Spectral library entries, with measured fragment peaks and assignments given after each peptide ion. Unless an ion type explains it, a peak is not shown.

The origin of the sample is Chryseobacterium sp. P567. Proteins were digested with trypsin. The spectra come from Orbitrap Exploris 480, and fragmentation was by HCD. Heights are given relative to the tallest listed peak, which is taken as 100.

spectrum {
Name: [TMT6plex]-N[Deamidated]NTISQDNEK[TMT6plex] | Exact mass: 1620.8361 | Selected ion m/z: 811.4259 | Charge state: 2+
MZ  Relative intensity  label
230.170  60  cleaved tag
345.197  100  b1
376.275  28  y1
459.237  6  b2
505.320  10  y2
532.293  6  a3
560.287  9  b3
619.362  32  y3
645.375  8  a4
673.371  16  b4
734.385  8  y4
760.403  4  b5
802.422  18  precursor-18^2+
802.915  19  precursor-17^2+
862.449  8  y5
949.477  24  y6
1003.486  16  b7
1062.558  7  y7
1117.540  7  b8
1246.578  9  b9
1260.627  6  y9-17
1277.653  42  y9
}
Est. probability: 0.99

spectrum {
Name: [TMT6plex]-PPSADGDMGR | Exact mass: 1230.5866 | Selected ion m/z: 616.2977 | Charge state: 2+
MZ  Relative intensity  label
158.092  14  y1-17
175.119  24  y1
230.170  100  cleaved tag
363.181  94  y3
535.229  48  y5
697.373  25  b5
869.419  61  b7
905.377  26  y9
1000.466  10  b8
}
Est. probability: 0.98

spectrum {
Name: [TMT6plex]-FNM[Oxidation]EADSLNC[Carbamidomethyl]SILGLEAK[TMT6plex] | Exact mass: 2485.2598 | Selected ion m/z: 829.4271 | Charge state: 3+
MZ  Relative intensity  label
120.080  14  imm. F
133.043  9  imm. C(cam)
201.124  7  int(SL)
228.134  10  int(LN)
230.170  43  cleaved tag
275.081  10  int(NC[Carbamidomethyl])
376.275  64  y1
447.312  64  y2
558.345  7  y3-18
576.354  49  y3
638.316  7  b3
689.438  26  y4
746.459  100  y5
767.359  23  b4
838.396  23  b5
859.543  60  y6
953.421  30  b6
1022.440  27  b7-18
1040.453  36  b7
1059.661  9  y8
1135.529  11  b8-18
1153.537  25  b8
1267.578  15  b9
1496.634  9  b11-18
}
Est. probability: 0.99

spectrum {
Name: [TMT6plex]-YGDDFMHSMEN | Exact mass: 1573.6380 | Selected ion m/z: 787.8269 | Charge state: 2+
MZ  Relative intensity  label
110.071  100  imm. H
120.081  8  imm. F
191.085  5  int(SM-28)
207.087  4  int(HS-18)
219.080  5  int(SM)
225.098  11  int(HS)
230.170  11  cleaved tag
244.092  6  y2-18
261.090  3  int(ME)
262.103  3  y2
338.128  3  int(MHS-18)
356.138  3  int(MHS)
393.233  4  b1
485.180  3  int(HSME)
548.241  20  b7^2+
565.281  11  b3
582.752  28  b8-18^2+
591.758  26  b8^2+
599.225  2  y5-18
600.210  2  y5-17
617.235  4  y5
648.272  4  b9-18^2+
680.308  44  b4
721.799  4  b10^2+
799.381  6  a5
827.375  48  b5
930.420  20  a6
958.416  79  b6
1067.481  4  a7
1095.471  3  b7
}
Est. probability: 0.99